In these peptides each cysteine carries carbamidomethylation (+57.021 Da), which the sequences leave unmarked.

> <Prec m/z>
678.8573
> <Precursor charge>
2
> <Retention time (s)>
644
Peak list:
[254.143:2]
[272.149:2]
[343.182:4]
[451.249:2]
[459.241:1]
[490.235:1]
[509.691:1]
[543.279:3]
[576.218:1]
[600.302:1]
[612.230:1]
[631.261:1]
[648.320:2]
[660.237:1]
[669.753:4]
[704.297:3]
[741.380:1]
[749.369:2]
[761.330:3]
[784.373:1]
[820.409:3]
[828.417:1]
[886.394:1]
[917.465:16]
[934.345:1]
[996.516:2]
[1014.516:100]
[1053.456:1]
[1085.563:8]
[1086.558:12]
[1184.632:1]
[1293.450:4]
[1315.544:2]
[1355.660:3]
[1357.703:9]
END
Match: ATVAPPATQSAAGSK
How sure: 99%
Alternative assignments: none close
Mods: none
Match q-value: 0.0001
From protein: Ferrochelatase (PDIGIT_LOCUS7558, A0A9W4UGC4)
Residues: 36-50
Organism: Periconia digitata
Measured neutral mass: 1355.700 Da
Peptide ends: one end was not made by the enzyme
Order not shown by the fragments: A1-T2, Q9-K15
Ion assignments: y10^2 459.241; y12^2 543.279; y7 648.320; y8 749.369; y9 820.409; y10 917.465; y11-H2O 996.516; y11 1014.516; y12 1085.563; y13 1184.632

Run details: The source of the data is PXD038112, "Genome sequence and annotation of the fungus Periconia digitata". Material from Periconia digitata was analysed. Sample conditions: strain: Y3 (CNCM I-4278); material: mycelium. enzyme=trypsin. Which instrument? timsTOF Pro.